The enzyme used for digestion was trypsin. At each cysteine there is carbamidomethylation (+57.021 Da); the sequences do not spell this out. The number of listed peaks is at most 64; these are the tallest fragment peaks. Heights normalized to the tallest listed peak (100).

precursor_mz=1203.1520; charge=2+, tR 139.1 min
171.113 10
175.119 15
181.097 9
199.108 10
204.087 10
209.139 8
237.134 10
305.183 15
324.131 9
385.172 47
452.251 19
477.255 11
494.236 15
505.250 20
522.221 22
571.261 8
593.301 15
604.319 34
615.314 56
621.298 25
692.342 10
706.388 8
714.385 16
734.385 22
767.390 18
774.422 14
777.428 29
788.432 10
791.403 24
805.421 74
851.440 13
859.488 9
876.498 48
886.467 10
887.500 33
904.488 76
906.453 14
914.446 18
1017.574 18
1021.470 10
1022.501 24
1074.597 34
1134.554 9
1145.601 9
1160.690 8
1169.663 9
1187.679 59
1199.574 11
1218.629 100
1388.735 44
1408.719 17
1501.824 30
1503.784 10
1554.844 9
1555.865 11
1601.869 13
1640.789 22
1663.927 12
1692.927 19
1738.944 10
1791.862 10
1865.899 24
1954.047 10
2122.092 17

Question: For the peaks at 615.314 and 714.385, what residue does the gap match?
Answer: The interval measures 99.071 and matches valine (V), residue mass 99.068.

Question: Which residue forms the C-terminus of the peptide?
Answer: K, lysine.

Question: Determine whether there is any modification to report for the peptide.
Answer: Modifications to report: none.

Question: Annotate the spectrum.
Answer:
305.18	y3 +SAK
452.25	y4 +F
615.31	y5 +Y
714.39	y6 +V
851.44	y7 +H
1022.50	y9 +GN
1218.63	y11 +PV
1388.74	y13 +GL
1501.82	y14 +L
2122.09	y20
171.11	b2 +LG
805.42	b8
904.49	b9 +V
1017.57	b10 +L
1074.60	b11 +G
1187.68	b12 +L
1954.05	b19
1169.66	b12-H2O
777.43	a8
876.50	a9
181.10	int. PT-H2O
199.11	int. PT
209.14	int. HV-CO
237.13	int. HV
324.13	int. ADH
385.17	int. PTAD
505.25	int. PVGNH
604.32	int. PVGNHV
621.30	int. PTADHV

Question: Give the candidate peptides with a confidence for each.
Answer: LGLPTADHVLGLPVGNHVYFSAK
Est. probability: 99%